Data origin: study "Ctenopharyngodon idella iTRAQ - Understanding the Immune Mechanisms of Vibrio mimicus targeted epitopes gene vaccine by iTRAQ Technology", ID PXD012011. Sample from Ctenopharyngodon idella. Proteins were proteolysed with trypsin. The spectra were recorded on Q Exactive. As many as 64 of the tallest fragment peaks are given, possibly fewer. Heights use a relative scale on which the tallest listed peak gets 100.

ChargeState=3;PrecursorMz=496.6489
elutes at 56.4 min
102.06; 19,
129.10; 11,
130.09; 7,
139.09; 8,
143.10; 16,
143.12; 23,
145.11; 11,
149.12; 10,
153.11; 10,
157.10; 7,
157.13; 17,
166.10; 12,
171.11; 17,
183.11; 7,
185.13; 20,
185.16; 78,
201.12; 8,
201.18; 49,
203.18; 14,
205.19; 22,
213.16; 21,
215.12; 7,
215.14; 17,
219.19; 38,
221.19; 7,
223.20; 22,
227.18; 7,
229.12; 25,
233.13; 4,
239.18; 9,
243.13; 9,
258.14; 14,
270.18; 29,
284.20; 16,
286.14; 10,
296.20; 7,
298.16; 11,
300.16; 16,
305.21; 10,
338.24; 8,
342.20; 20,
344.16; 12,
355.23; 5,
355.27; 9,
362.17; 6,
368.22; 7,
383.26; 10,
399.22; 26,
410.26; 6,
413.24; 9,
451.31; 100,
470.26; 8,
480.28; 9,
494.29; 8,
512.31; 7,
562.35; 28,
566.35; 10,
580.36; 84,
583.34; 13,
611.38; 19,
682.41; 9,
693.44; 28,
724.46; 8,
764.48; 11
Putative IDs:
1) LVGLLDLALEK[iTRAQ8plex] (confidence 0.99)
PTMs: an iTRAQ 8-plex tag on K11
Calculated monoisotopic mass: 1486.9277 Da
Mass error: -1.9 ppm
Bond coverage: 8 of 10
Measured neutral mass: 1486.925 Da
Labelled peaks:
102.06; 19 (E immonium),
129.10; 11 (?),
130.09; 7 (?),
139.09; 8 (?),
143.10; 16 (?),
143.12; 23 (?),
145.11; 11 (?),
149.12; 10 (?),
153.11; 10 (?),
157.10; 7 (?),
157.13; 17 (?),
166.10; 12 (?),
171.11; 17 (?),
183.11; 7 (?),
185.13; 20 (?),
185.16; 78 (a2),
201.12; 8 (?),
201.18; 49 (?),
203.18; 14 (?),
205.19; 22 (?),
213.16; 21 (b2),
215.12; 7 (?),
215.14; 17 (?),
219.19; 38 (?),
221.19; 7 (?),
223.20; 22 (?),
227.18; 7 (?),
229.12; 25 (?),
233.13; 4 (?),
239.18; 9 (?),
243.13; 9 (?),
258.14; 14 (?),
270.18; 29 (b3),
284.20; 16 (internal GLL),
286.14; 10 (?),
296.20; 7 (?),
298.16; 11 (?),
300.16; 16 (internal DLA),
305.21; 10 (?),
338.24; 8 (?),
342.20; 20 (internal LLD),
344.16; 12 (?),
355.23; 5 (?),
355.27; 9 (a4),
362.17; 6 (?),
368.22; 7 (?),
383.26; 10 (b4),
399.22; 26 (internal GLLD),
410.26; 6 (?),
413.24; 9 (internal LDLA),
451.31; 100 (y1),
470.26; 8 (?),
480.28; 9 (?),
494.29; 8 (?),
512.31; 7 (?),
562.35; 28 (y2-H2O),
566.35; 10 (?),
580.36; 84 (y2),
583.34; 13 (?),
611.38; 19 (b6),
682.41; 9 (?),
693.44; 28 (y3),
724.46; 8 (b7),
764.48; 11 (y4)